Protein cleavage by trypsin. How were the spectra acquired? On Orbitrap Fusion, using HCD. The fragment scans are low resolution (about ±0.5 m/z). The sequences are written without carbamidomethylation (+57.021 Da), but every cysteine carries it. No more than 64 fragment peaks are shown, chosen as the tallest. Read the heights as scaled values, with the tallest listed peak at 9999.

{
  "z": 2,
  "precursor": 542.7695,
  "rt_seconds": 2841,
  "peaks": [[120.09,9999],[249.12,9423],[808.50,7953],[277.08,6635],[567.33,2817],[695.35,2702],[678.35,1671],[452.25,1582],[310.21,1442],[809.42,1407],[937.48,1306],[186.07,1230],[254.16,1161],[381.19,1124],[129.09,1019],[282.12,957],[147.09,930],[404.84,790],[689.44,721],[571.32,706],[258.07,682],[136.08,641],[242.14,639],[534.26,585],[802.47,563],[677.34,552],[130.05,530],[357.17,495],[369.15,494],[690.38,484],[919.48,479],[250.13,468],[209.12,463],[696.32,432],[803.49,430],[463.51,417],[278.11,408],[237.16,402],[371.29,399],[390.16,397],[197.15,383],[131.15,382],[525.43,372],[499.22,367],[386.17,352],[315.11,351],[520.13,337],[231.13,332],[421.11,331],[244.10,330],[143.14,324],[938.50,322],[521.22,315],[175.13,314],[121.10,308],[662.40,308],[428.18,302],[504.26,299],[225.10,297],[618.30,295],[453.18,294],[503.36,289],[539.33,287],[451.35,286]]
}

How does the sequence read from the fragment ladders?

The precursor at m/z 542.7695 with charge 2+ has a neutral mass of 1083.524 Da.

Beginning at water plus a proton (19.018), read the y ions from the C-terminus:
y1 147.09: +128.07 = K/Q
y2 310.21: +163.12 = Y
y3 381.19: +70.98 = A
y4 452.25: +71.06 = A
y5 567.33: +115.08 = D
y6 695.35: +128.02 = K/Q
y7 808.50: +113.15 = L/I
y8 937.48: +128.98 = E
From the final y ion to the whole peptide (MH+): 147.05 = F

b ladder as read from the N-terminus, with a proton (1.007) as the base:
b2 277.08: +276.07 = a gap (could be E + F, or E + M(+15.99), or L/I + Y, in either order)
b3 390.16: +113.08 = L/I

Record: peptide FELQDAAYK, matched; mass 1083.524 Da, calculated. Telling L from I or K from Q takes more than these masses.

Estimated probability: 99%
Peak labels:
249.12,a2
808.50,y7
277.08,b2
567.33,y5
695.35,y6
678.35,y6-NH3
452.25,y4
310.21,y2
809.42,y7 isotope
937.48,y8
381.19,y3
129.09,y1-H2O
147.09,y1
136.08,Y immonium
677.34,y6-H2O
919.48,y8-H2O
696.32,y6 isotope
390.16,b3
453.18,y4 isotope